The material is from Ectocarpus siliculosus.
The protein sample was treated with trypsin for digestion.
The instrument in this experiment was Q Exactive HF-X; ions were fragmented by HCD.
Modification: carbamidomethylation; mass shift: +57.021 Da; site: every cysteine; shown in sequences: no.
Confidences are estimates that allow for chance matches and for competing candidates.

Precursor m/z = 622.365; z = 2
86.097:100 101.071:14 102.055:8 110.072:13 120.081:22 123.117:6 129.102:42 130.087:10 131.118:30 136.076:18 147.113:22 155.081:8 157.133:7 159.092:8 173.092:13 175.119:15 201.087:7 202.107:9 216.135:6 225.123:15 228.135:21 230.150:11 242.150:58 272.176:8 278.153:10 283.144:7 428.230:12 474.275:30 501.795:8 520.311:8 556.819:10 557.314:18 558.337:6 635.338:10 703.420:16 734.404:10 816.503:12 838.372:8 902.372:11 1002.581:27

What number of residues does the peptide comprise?
Its length is 10 residues.

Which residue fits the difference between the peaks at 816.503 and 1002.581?
A difference of 186.078 is observed; it matches tryptophan (W), residue mass 186.079.

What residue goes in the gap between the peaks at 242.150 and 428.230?
The residue mass of tryptophan (W) is 186.079, which matches the gap of 186.080.

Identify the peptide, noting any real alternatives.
{"IQWITKPVMK": 0.99}

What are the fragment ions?
147.113 [y1]; 278.153 [y2]; 474.275 [y4]; 703.420 [y6]; 816.503 [y7]; 1002.581 [y8]; 501.795 [y8++]; 242.150 [b2]; 428.230 [b3]; 129.102 [y1-H2O]; 130.087 [y1-NH3]; 556.819 [y9-H2O++]; 557.314 [y9-NH3++]; 225.123 [b2-NH3]; 230.150 [internal-TK]; 86.097 [imm. L/I]; 101.071 [imm. Q]; 159.092 [imm. W]

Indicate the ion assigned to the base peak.
The signal at m/z 86.097 is annotated imm. L/I: the immonium ion of leucine or isoleucine.

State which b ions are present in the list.
b2 and b3.